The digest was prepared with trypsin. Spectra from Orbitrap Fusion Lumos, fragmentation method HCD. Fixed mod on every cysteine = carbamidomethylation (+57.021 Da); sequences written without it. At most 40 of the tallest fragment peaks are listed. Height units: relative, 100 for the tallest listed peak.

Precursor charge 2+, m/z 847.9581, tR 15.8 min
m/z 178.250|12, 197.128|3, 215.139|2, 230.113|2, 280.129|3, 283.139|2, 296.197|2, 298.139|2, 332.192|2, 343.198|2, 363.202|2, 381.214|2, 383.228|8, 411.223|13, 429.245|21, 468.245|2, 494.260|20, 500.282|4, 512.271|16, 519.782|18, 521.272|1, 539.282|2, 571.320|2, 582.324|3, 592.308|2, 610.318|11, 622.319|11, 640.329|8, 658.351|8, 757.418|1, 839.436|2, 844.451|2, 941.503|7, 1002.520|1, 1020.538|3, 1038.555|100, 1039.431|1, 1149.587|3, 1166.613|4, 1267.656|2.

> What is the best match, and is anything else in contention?
QSVLTQPPSVSAAPGQK - almost certain

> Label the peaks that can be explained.
y3 +GQK at 332.192, y4 +P at 429.245, y5 +A at 500.282, y6 +A at 571.320, y7 +S at 658.351, y8 +V at 757.418, y9 +S at 844.451, y10 +P at 941.503, y11 +P at 1038.555, y11++ at 519.782, y12 +Q at 1166.613, y13 +T at 1267.656, y12-NH3 at 1149.587, b3-NH3 at 298.139, b4-NH3 at 411.223, b5-NH3 at 512.271, b6-NH3 at 640.329, b10-NH3 at 1020.538, precursor-NH3++ at 839.436, int LT-H2O at 197.128, int LT at 215.139, int TQ at 230.113, int PGQ at 283.139, int LTQ at 343.198, int PPSV at 381.214, int PPSVS at 468.245, int PPSVSA at 539.282

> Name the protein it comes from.
Immunoglobulin lambda variable 1-51 (IGLV1-51, P01701), residues 20 to 36.

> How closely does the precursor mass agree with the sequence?
The calculated m/z equals 847.9572; accordingly, the error equals +1.0 ppm.

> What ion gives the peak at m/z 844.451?
It is y9 at m/z 844.451: the last 9 residues (SVSAAPGQK), charge 1+.